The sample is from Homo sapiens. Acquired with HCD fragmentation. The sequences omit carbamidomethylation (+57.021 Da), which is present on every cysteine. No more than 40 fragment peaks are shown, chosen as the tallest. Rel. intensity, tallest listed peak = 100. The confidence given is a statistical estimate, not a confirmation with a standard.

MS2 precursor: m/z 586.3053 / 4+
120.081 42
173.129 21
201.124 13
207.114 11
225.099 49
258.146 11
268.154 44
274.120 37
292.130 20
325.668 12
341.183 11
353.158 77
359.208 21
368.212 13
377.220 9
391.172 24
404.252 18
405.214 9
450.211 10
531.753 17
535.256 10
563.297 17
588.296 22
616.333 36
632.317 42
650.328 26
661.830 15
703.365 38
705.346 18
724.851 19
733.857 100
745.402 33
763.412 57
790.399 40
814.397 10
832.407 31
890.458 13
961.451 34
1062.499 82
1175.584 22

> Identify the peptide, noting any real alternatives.
SHQPISLLGSFLTEESPDKEK (confidence 0.99)

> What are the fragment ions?
404.252 -> y_3, 616.333 -> y_5, 703.365 -> y_6, 832.407 -> y_7, 961.451 -> y_8, 1062.499 -> y_9, 531.753 -> y_9++, 1175.584 -> y_10, 588.296 -> y_10++, 661.830 -> y_11++, 705.346 -> y_12++, 733.857 -> y_13++, 790.399 -> y_14++, 890.458 -> y_16++, 225.099 -> b_2, 353.158 -> b_3, 450.211 -> b_4, 563.297 -> b_5, 650.328 -> b_6, 325.668 -> b_6++, 763.412 -> b_7, 258.146 -> y_2-H2O, 814.397 -> y_7-H2O, 724.851 -> y_13-H2O++, 632.317 -> b_6-H2O, 745.402 -> b_7-H2O, 173.129 -> int IS-CO, 201.124 -> int IS, 274.120 -> int GSF-H2O, 292.130 -> int GSF, 341.183 -> int PDK, 405.214 -> int LGSF, 120.081 -> Imm-F

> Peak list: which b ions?
b2, b3, b4, b5, b6 and b7.